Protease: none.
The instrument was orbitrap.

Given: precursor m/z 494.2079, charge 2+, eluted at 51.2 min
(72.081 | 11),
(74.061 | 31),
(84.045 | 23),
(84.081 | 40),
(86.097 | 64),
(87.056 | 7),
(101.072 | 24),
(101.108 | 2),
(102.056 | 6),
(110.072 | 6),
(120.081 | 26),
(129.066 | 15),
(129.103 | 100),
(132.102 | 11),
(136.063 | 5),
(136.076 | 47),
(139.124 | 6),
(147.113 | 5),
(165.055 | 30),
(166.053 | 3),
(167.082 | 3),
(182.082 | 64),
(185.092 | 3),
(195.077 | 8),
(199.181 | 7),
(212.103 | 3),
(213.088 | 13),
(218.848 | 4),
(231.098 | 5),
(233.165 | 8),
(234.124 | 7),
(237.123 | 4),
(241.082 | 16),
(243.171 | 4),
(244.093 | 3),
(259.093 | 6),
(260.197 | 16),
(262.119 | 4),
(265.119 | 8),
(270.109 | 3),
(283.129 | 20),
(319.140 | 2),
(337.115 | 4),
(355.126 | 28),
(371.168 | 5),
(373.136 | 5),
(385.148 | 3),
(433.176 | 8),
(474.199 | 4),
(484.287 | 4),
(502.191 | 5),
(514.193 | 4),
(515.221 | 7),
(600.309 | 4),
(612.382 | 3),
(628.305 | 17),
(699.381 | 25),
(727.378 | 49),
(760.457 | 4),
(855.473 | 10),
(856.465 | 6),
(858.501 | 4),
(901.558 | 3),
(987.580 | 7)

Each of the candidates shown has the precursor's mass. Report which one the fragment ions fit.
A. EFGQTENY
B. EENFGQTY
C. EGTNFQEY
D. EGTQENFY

B. Count of matched b and y ions: 1 for A, 4 for B, 1 for C and 1 for D.

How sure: fairly high, 95%
What each peak is: 74.061 -> immonium T, 84.045 -> immonium E-H2O, 87.056 -> immonium N, 101.072 -> immonium Q, 102.056 -> a1, 120.081 -> immonium F, 136.076 -> immonium Y, 182.082 -> y1, 231.098 -> a2, 241.082 -> b2-H2O, 259.093 -> b2, 265.119 -> y2-H2O, 283.129 -> y2, 319.140 -> internal NFG, 355.126 -> b3-H2O, 373.136 -> b3, 502.191 -> b4-H2O